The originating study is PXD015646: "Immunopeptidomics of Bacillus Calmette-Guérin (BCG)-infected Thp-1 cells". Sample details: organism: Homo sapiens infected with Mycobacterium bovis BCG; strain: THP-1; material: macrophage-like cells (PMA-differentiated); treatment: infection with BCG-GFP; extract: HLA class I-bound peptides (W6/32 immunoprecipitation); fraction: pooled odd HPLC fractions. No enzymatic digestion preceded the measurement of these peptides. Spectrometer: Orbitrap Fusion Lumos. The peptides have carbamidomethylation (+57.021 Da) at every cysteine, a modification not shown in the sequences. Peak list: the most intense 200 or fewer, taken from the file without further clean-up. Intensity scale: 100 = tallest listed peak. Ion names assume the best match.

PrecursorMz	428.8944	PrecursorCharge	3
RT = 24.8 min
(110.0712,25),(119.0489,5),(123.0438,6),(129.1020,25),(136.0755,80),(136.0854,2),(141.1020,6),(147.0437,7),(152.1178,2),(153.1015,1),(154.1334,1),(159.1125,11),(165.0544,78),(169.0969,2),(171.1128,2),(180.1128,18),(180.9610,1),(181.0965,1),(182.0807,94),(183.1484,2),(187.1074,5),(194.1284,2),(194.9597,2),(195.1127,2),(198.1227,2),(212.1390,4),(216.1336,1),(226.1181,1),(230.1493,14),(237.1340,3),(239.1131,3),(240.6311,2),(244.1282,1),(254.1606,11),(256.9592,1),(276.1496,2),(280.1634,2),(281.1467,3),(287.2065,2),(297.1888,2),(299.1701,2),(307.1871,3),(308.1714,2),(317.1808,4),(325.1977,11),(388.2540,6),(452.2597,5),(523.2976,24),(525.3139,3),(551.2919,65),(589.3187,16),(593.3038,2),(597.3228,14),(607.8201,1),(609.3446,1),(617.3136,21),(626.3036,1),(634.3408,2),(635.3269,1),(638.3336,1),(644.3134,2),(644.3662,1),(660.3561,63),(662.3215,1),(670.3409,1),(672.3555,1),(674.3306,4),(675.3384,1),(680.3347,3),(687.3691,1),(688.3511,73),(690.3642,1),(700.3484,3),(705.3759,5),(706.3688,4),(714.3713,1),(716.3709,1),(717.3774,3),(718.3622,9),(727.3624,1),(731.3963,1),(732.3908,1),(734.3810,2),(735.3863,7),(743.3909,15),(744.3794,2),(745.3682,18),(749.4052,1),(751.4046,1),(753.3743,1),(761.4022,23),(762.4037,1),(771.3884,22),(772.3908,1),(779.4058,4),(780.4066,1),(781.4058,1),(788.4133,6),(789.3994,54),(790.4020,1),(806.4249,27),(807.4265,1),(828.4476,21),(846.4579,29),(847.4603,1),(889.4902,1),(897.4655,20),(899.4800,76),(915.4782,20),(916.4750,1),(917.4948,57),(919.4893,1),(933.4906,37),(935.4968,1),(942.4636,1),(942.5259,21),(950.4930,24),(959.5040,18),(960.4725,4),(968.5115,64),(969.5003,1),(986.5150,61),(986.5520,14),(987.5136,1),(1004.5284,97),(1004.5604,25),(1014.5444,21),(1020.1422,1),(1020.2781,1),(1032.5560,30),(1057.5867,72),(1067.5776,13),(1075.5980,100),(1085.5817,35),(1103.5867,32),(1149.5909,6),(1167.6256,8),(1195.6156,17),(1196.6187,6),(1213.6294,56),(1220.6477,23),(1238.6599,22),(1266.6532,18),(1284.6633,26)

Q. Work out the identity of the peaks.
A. y1 +Y 182.0807; y2 +V 281.1467; y5 +TKS 597.3228; y6 +H 734.3810; y8 +PE 960.4725; y10 +PR 1213.6294; b2 +AP 169.0969; b3 +R 325.1977; b5 +PE 551.2919; b5^2 276.1496; b6 +H 688.3511; b7 +T 789.3994; b8 +K 917.4948; b9 +S 1004.5284; b10 +V 1103.5867; y6-H2O 716.3709; y8-H2O 942.4636; y10-H2O 1195.6156; b3-H2O 307.1871; b3-NH3 308.1714; b6-H2O 670.3409; b7-H2O 771.3884; b8-H2O 899.4800; b9-H2O 986.5150; b10-H2O 1085.5817; a2 141.1020; a5 523.2976; a6 660.3561; a7 761.4022; a10 1075.5980; precursor 1284.6633; internal SV-CO 159.1125; internal SV 187.1074; internal KS-H2O 198.1227; internal TK-H2O 212.1390; internal KS 216.1336; internal TK 230.1493; internal HT 239.1131; internal PR 254.1606; internal TKS-H2O 299.1701; internal TKS 317.1808; internal PEHTK 593.3038; internal PRPEH 617.3136; internal PEHTKS 680.3347; internal PRPEHT 718.3622; imm(H) 110.0712; imm(Y) 136.0755; a7 13C 762.4037; b7-H2O 13C 772.3908; b7 13C 790.4020; b9-H2O 13C 987.5136; y10-H2O 13C 1196.6187

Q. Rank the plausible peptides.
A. APRPEHTKSVY
Estimated confidence: confident, 99%